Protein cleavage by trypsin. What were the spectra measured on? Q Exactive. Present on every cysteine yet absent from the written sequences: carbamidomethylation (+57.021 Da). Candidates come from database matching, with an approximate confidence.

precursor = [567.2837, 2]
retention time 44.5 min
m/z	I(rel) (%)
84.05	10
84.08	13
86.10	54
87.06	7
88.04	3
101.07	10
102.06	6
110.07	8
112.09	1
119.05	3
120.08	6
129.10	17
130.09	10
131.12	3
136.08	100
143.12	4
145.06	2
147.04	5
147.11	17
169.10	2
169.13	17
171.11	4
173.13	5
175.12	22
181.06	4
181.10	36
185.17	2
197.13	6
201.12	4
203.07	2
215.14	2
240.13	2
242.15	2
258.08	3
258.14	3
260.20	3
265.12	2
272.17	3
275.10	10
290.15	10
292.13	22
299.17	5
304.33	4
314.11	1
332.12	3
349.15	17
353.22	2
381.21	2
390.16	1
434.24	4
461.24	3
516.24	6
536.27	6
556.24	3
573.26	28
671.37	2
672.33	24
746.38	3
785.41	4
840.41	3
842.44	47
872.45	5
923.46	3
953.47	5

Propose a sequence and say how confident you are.
YQGLVGPEDR (0.99)

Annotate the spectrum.
  84.05 E-H2O immonium
  86.10 L/I immonium
  88.04 D immonium
  101.07 Q immonium
  102.06 E immonium
  112.09 R-NH3 immonium
  136.08 Y immonium
  143.12 GL-CO internal
  171.11 GL internal
  175.12 y1
  275.10 b2-NH3
  290.15 y2
  292.13 b2
  299.17 QGL internal
  332.12 b3-NH3
  349.15 b3
  516.24 y4
  556.24 y5-NH3
  573.26 y5
  672.33 y6
  785.41 y7
  842.44 y8
  953.47 y9-NH3

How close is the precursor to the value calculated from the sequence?
Using the theoretical m/z of 567.2829, one obtains an error of +1.4 ppm.

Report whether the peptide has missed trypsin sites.
No.